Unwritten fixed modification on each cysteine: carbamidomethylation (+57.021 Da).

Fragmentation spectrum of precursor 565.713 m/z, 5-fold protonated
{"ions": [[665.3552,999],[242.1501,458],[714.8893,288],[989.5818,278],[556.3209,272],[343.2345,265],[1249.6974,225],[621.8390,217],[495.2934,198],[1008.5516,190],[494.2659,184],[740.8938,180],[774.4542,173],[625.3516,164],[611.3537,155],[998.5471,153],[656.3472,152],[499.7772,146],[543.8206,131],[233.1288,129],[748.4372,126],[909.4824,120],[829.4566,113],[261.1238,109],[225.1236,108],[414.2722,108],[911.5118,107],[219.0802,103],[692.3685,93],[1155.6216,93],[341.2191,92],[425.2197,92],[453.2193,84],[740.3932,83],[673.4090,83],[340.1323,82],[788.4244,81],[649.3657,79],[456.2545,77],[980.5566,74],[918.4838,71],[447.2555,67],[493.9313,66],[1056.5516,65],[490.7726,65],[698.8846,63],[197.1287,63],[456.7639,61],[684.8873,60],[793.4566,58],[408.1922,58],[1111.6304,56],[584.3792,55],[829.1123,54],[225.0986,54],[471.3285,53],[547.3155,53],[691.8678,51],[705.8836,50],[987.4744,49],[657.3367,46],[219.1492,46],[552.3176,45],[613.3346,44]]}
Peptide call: LQVTLTHPVPYFVSMLSHTAMKPVK (99%)
Calculated mass: 2823.5179 Da
Intensity explained: 70%
Species: Photorhabdus laumondii
Fragment matches: y12++ 665.3552, b2 242.1501, y13++ 714.8893, b9 989.5818, y10++ 556.3209, y3 343.2345, b11 1249.6974, y11++ 621.8390, b9++ 495.2934, y7 774.4542, b11++ 625.3516, y9 998.5471, y12-H2O++ 656.3472, y9++ 499.7772, b10++ 543.8206, int(PY-CO) 233.1288, y16-H2O++ 909.4824, int(PY) 261.1238, b2-NH3 225.1236, y8 911.5118, int(SM) 219.0802, b3 341.2191, y6 673.4090, y14++ 788.4244, y16++ 918.4838, y8-H2O++ 447.2555, y9-H2O++ 490.7726, b12++ 698.8846, int(PV) 197.1287, b7 793.4566, int(PYF) 408.1922, y10 1111.6304, int(SH) 225.0986, y4 471.3285, y10-H2O++ 547.3155, y13-H2O++ 705.8836

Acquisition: Taxon: Photorhabdus laumondii. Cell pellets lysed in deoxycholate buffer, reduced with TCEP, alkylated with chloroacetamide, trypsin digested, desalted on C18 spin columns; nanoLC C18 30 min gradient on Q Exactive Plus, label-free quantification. The peptides come from proteins digested with trypsin.